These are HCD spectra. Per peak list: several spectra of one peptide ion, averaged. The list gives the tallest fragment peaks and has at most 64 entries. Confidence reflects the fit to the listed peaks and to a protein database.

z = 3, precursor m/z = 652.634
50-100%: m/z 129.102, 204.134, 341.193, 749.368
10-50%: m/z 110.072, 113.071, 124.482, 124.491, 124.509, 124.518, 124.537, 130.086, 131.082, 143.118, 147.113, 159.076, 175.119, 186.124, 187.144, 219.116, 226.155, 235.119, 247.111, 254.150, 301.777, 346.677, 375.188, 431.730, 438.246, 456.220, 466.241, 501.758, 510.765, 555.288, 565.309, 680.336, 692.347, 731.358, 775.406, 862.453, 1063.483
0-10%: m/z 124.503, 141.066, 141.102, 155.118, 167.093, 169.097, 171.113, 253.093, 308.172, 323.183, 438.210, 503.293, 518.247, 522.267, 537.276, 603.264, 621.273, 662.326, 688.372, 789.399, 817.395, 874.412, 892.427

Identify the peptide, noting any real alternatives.
  T[+79.9663]KPHVNVGT[+79.9663]IGHVDHGK (very strong)

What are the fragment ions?
110.07 immonium H
129.10 y1-H2O
130.09 y1-NH3
143.12 internal IG-CO
147.11 y1
171.11 internal IG
186.12 y2-H2O
204.13 y2
226.16 internal KP
235.12 internal PH
253.09 internal DH
308.17 internal IGH
323.18 y3-H2O
341.19 y3
346.68 y6^2
375.19 y7^2
431.73 y8^2
438.21 y4-H2O
456.22 y4
501.76 y10-H3PO4^2
537.28 y5-H2O
555.29 y5
692.35 y6
731.36 y7-H2O
749.37 y7
862.45 y8

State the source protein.
Elongation factor Tu 2 (tufB, P0CE48), residues 9 to 25 (other genes whose proteins hold it: 1).